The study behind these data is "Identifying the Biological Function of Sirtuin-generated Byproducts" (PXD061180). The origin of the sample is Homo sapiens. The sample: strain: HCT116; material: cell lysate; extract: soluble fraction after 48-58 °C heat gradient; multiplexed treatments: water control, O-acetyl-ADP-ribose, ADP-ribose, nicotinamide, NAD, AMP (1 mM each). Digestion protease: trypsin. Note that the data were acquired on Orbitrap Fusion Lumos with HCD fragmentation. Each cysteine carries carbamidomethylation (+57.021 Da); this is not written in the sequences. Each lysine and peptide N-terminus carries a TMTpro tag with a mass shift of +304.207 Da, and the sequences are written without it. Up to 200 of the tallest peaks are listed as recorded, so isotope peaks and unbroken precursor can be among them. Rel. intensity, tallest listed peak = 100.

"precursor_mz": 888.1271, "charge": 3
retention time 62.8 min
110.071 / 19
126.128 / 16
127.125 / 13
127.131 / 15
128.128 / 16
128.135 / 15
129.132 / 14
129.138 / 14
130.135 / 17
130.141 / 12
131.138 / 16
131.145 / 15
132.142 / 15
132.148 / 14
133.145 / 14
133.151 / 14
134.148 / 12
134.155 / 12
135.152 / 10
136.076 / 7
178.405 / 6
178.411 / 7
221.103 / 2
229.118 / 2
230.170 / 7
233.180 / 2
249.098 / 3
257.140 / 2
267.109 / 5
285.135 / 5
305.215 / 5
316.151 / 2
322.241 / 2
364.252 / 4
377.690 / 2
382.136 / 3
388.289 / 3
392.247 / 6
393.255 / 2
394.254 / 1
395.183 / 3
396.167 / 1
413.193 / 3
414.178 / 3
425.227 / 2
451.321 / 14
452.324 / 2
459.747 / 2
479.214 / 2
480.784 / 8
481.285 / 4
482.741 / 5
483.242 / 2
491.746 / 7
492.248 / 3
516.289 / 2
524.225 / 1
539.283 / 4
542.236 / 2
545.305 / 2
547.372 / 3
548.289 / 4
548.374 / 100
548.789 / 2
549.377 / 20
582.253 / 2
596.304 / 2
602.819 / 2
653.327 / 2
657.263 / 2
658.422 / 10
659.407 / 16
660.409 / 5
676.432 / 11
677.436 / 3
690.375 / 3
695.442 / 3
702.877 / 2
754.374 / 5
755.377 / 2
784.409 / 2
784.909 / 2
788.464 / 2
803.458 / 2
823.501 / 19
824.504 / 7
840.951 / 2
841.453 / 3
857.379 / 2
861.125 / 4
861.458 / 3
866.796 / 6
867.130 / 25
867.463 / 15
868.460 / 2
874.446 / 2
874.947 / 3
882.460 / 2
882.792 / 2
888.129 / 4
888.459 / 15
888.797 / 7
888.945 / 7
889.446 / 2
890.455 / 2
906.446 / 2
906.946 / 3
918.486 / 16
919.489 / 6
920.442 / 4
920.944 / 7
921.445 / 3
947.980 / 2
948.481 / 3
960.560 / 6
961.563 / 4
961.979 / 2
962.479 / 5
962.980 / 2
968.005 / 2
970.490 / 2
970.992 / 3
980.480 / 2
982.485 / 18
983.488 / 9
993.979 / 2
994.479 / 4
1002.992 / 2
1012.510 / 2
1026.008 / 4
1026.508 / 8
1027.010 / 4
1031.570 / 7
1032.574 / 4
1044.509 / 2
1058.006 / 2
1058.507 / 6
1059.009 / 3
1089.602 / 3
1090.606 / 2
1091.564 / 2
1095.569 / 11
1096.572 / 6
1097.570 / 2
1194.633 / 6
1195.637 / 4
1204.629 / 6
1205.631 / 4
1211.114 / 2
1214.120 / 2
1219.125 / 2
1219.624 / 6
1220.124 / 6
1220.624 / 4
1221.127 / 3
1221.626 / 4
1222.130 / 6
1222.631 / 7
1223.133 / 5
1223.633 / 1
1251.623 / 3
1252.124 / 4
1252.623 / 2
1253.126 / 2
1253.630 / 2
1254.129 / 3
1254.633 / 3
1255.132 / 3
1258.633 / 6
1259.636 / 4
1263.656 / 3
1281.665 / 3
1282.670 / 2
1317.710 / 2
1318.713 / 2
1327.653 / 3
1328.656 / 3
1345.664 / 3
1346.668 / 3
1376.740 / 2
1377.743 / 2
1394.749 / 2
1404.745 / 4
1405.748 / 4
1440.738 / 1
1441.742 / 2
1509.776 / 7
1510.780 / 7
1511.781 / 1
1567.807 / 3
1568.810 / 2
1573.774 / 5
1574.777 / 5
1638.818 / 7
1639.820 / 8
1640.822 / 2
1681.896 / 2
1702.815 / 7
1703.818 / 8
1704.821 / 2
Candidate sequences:
1. SM[+15.9949]GGTLDLYSIDEHFQPK (prob. 0.99)
Formula: C106[13C]14H186N24[15N]4O37S; Calculated monoisotopic mass: 2661.3605 Da; Mass error: -0.4 ppm; Intensity explained: 73%; Bond coverage: 16 of 17; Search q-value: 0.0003; From protein: Prolyl 3-hydroxylase OGFOD1 (OGFOD1, Q8N543); Protein positions: 177-194
Fragment annotation: 110.071 = imm. H, 126.128 = tag reporter, 127.125 = tag reporter, 127.131 = tag reporter, 128.128 = tag reporter, 128.135 = tag reporter, 129.132 = tag reporter, 129.138 = tag reporter, 130.135 = tag reporter, 130.141 = tag reporter, 131.138 = tag reporter, 131.145 = tag reporter, 132.142 = tag reporter, 132.148 = tag reporter, 133.145 = tag reporter, 133.151 = tag reporter, 134.148 = tag reporter, 134.155 = tag reporter, 135.152 = tag reporter, 136.076 = imm. Y, 229.118 = LD internal, 249.098 = EH-H2O internal, 257.140 = HF-CO internal, 267.109 = EH internal, 285.135 = HF internal, 305.215 = tag ion, 316.151 = SID internal, 364.252 = a1, 382.136 = DEH internal, 392.247 = b1, 393.255 = b1+i, 396.167 = EHF-H2O internal, 413.193 = HFQ internal, 414.178 = EHF internal, 451.321 = y1, 452.324 = y1+i, 479.214 = DLYS internal, 480.784 = y5²⁺, 481.285 = y5²⁺+i, 539.283 = b2, 542.236 = EHFQ internal, 545.305 = y6²⁺, 548.374 = y2, 549.377 = y2+i, 596.304 = b3, 602.819 = y7²⁺, 653.327 = b4, 658.422 = y3-H2O, 659.407 = y3-NH3, 660.409 = y3-NH3+i, 676.432 = y3, 677.436 = y3+i, 690.375 = b5-CH4SO, 702.877 = y9²⁺, 754.374 = b5, 755.377 = b5+i, 784.409 = y10²⁺, 784.909 = y10²⁺+i, 803.458 = b6-CH4SO, 823.501 = y4, 824.504 = y4+i, 840.951 = y11²⁺, 841.453 = y11²⁺+i, 866.796 = p-CH4SO³⁺, 882.460 = p-NH3³⁺, 882.792 = p-NH3³⁺+i, 888.129 = p³⁺, 918.486 = b7-CH4SO, 919.489 = b7-CH4SO+i, 920.442 = b14²⁺, 920.944 = b14²⁺+i, 921.445 = b14²⁺+2i, 960.560 = y5, 961.563 = y5+i, 982.485 = b7, 983.488 = b7+i, 993.979 = b15²⁺, 994.479 = b15²⁺+i, 1031.570 = b8-CH4SO, 1032.574 = b8-CH4SO+i, 1058.006 = b16²⁺, 1089.602 = y6, 1090.606 = y6+i, 1095.569 = b8, 1096.572 = b8+i, 1097.570 = b8+2i, 1194.633 = b9-CH4SO, 1195.637 = b9-CH4SO+i, 1204.629 = y7, 1205.631 = y7+i, 1258.633 = b9, 1259.636 = b9+i, 1281.665 = b10-CH4SO, 1282.670 = b10-CH4SO+i, 1317.710 = y8, 1318.713 = y8+i, 1327.653 = b10-H2O, 1328.656 = b10-H2O+i, 1345.664 = b10, 1346.668 = b10+i, 1394.749 = b11-CH4SO, 1404.745 = y9, 1405.748 = y9+i, 1440.738 = b11-H2O, 1441.742 = b11-H2O+i, 1509.776 = b12-CH4SO, 1510.780 = b12-CH4SO+i, 1511.781 = b12-CH4SO+2i, 1567.807 = y10, 1568.810 = y10+i, 1573.774 = b12, 1574.777 = b12+i, 1638.818 = b13-CH4SO, 1639.820 = b13-CH4SO+i, 1640.822 = b13-CH4SO+2i, 1702.815 = b13, 1703.818 = b13+i, 1704.821 = b13+2i